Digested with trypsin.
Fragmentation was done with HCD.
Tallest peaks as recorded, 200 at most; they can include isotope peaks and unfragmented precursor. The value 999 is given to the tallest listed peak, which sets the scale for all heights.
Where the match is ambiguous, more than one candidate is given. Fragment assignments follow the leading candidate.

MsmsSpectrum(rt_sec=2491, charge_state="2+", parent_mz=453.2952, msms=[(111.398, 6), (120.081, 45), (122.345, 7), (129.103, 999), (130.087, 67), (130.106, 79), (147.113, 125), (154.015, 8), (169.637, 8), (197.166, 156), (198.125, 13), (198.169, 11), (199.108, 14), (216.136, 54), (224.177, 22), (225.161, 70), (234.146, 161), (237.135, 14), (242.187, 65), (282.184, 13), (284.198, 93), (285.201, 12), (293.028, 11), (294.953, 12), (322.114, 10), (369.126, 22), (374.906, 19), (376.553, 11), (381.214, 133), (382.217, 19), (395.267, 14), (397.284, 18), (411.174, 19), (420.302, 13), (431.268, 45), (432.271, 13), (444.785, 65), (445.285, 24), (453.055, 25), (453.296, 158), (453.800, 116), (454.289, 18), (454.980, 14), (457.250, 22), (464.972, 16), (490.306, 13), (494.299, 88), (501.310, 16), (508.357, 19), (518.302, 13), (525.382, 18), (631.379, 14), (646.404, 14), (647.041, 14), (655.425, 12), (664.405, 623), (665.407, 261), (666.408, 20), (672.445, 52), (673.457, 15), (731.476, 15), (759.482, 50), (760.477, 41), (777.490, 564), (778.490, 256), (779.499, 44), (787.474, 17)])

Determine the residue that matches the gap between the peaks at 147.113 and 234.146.
The spacing comes out at 87.033. That corresponds to serine (S), residue mass 87.032.

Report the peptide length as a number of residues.
8 residues.

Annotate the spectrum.
120.081 = imm F, 129.103 = y1-H2O, 130.087 = y1-NH3, 130.106 = y1-H2O isotope, 147.113 = y1, 216.136 = y2-H2O, 224.177 = b2-H2O, 225.161 = b2-NH3, 234.146 = y2, 242.187 = b2, 282.184 = b3-NH3, 284.198 = internal LGL, 285.201 = internal LGL isotope, 381.214 = y3, 382.217 = y3 isotope, 395.267 = b4-NH3, 397.284 = internal LGLL, 431.268 = internal GLLF, 432.271 = internal GLLF isotope, 444.785 = precursor-NH3^2, 445.285 = precursor-NH3^2 isotope, 453.296 = precursor^2, 453.800 = precursor^2 isotope, 494.299 = y4, 525.382 = b5, 655.425 = b6-NH3, 664.405 = y6, 665.407 = y6 isotope, 666.408 = y6 2nd isotope, 672.445 = b6, 759.482 = b7, 777.490 = y7, 778.490 = y7 isotope, 779.499 = y7 2nd isotope

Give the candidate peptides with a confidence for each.
1. KLGLLFSK | 99%

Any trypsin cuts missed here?
1; cleavage was missed after K1.

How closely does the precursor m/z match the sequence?
Against the calculated m/z of 453.2946, the error is +1.4 ppm.

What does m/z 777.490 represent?
The identity of the m/z 777.490 peak is y7: the last 7 residues (LGLLFSK), charge 1+.